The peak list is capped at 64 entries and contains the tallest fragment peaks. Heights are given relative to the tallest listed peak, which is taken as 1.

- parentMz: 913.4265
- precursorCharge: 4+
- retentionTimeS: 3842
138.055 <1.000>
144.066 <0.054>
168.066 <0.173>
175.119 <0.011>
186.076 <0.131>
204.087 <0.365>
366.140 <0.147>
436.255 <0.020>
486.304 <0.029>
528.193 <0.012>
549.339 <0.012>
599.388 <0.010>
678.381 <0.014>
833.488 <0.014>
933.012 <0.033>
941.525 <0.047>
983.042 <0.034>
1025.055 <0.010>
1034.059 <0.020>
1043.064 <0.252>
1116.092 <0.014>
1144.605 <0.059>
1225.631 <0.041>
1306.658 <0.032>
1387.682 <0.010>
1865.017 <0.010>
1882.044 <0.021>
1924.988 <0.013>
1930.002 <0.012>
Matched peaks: y1 at 175.119, y4 at 486.304, y5 at 599.388, y7 at 833.488, b1 at 436.255, b2 at 549.339, b3 at 678.381, ox HexNAc fragment at 138.055, ox HexNAc fragment at 144.066, ox HexNAc-2H2O at 168.066, ox HexNAc-H2O at 186.076, ox HexNAc at 204.087, ox HexHexNAc at 366.140, ox Hex2HexNAc at 528.193, Y0++ at 941.525, Y1++ at 1043.064, Y1+Fuc++ at 1116.092, Y2++ at 1144.605, Y3++ at 1225.631, Y4++ at 1306.658, Y5++ at 1387.682, Y0 at 1882.044
ID: [+304.2071]-MIEN[+1768.6395]GSLSFLPTLR
Posterior probability: 90%
PTMs: a TMTpro tag on the N-terminus and an N-glycan of composition HexNAc4Hex5Fuc1 on N4
Theoretical neutral mass: 3649.6750 Da
Mass error: +0.5 ppm
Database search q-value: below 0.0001
From protein: Biglycan (BGN, P21810)
Organism: Homo sapiens
Observed mass: 3649.677 Da
Residues the ladder does not order: N4-L7, S8-F9, P11-L13

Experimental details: Derived from Homo sapiens. Sample details: material: aortic valve leaflet; extract: guanidine HCl extract, glycopeptide enriched (HILIC-Z); multiplexed groups: control valve, noncalcified and calcified regions of diseased valve, pooled reference. The enzyme used for digestion was trypsin. Instrument: Orbitrap Ascend, HCD.